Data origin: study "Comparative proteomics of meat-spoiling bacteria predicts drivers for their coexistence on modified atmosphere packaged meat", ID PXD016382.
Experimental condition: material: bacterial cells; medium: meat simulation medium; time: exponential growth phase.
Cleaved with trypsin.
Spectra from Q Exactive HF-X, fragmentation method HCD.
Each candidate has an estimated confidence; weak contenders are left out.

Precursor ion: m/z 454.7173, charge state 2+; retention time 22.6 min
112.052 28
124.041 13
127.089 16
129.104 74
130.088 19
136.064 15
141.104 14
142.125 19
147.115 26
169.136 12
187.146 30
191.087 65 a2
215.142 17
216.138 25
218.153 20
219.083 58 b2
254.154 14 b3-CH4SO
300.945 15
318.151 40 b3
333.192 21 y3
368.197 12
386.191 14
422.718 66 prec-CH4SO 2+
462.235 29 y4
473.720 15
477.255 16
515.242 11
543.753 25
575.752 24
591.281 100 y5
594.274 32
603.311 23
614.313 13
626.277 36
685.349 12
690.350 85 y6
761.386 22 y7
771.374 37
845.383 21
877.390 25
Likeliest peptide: M[Oxidation]AVEETGR (0.99)
Calculated monoisotopic mass: 907.4069 Da | Precursor mass error: +14.4 ppm | Explained intensity: 43% | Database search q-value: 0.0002 | Precursor neutral mass: 907.420 Da | Residues the ladder does not order: T6-R8